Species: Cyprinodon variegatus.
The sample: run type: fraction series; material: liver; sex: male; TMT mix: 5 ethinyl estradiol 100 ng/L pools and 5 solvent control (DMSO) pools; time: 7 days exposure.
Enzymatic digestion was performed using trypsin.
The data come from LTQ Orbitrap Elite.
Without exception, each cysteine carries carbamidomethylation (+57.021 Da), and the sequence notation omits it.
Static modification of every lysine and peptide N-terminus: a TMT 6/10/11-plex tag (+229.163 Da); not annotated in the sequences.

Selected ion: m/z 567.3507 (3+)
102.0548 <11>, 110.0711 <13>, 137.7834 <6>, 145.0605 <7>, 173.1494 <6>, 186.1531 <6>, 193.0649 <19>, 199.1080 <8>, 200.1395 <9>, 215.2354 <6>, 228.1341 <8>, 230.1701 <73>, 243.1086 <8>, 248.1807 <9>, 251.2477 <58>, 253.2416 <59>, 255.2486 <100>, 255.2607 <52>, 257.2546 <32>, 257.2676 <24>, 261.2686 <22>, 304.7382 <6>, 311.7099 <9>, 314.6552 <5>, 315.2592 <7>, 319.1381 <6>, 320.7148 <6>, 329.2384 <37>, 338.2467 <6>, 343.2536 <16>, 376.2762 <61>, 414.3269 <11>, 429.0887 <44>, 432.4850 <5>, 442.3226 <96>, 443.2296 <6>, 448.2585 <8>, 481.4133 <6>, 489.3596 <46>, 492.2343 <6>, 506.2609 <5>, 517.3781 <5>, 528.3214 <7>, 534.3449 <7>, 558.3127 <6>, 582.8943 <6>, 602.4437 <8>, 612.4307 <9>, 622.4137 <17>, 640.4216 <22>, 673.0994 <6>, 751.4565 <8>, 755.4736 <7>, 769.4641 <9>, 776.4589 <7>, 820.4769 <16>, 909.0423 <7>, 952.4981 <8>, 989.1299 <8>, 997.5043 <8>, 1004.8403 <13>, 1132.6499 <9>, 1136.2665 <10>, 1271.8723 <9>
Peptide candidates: {"VIPTESGANIIK": "99%"}
Mods: only the fixed ones; Theoretical neutral mass: 1699.0286 Da; Explained intensity: 37%; Backbone bonds with an ion: 7 of 11; Source protein: BAAT/Acyl-CoA thioester hydrolase C-terminal domain-containing protein (A0A3Q2E071); Observed mass: 1699.030 Da; Order not fixed by the main ion series: P3-T4, S6-N9
Ion assignments:
376.2762 y1 +K
489.3596 y2 +I
602.4437 y3 +I
329.2384 b1 +V
442.3226 b2 +I
640.4216 b4 +PT
769.4641 b5 +E
622.4137 b4-H2O
751.4565 b5-H2O
414.3269 a2
612.4307 a4
243.1086 internal GAN
102.0548 imm. E
230.1701 tag ion